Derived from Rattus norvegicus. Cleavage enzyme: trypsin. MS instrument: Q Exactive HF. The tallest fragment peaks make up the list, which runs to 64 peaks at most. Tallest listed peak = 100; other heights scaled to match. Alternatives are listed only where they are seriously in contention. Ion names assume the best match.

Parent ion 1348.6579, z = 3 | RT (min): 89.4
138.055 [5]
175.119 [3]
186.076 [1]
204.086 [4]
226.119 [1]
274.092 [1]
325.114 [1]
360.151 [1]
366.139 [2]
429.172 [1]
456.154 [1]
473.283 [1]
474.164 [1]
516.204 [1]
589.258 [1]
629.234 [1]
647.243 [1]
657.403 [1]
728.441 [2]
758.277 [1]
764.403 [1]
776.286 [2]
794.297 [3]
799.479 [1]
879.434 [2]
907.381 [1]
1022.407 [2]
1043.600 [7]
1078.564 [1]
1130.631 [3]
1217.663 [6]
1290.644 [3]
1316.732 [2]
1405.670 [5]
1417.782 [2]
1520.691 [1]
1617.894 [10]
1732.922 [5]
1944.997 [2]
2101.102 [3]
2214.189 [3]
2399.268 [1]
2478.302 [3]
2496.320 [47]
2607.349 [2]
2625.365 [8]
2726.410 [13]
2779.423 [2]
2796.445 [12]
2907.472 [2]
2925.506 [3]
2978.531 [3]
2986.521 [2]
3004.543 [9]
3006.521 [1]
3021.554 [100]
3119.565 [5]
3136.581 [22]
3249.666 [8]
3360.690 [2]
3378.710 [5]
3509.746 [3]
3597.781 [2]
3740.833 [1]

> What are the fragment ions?
175.119 y1; 226.119 internal PQ; 360.151 b4; 429.172 b5-H2O; 473.283 y5; 516.204 b6-H2O; 647.243 b7-H2O; 657.403 y7; 728.441 y8; 776.286 b8-H2O; 794.297 b8; 799.479 y9; 907.381 b9; 1022.407 b10; 1043.600 y11; 1130.631 y12; 1217.663 y13; 1290.644 y38^3+; 1316.732 y14; 1417.782 y15; 1617.894 y17; 1732.922 y18; 1944.997 y20; 2101.102 y21; 2214.189 y22; 2399.268 y24; 2478.302 y25-H2O; 2496.320 y25; 2607.349 y26-H2O; 2625.365 y26; 2726.410 y27; 2779.423 y28-H2O; 2907.472 y29-H2O; 2925.506 y29; 3004.543 y30-H2O; 3119.565 y31-H2O; 3597.781 y35

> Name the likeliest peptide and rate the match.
{"SSQGSSMEIDPQATEPGQLRPDDSLTVSSPFAAAIAGAVR": 0.99}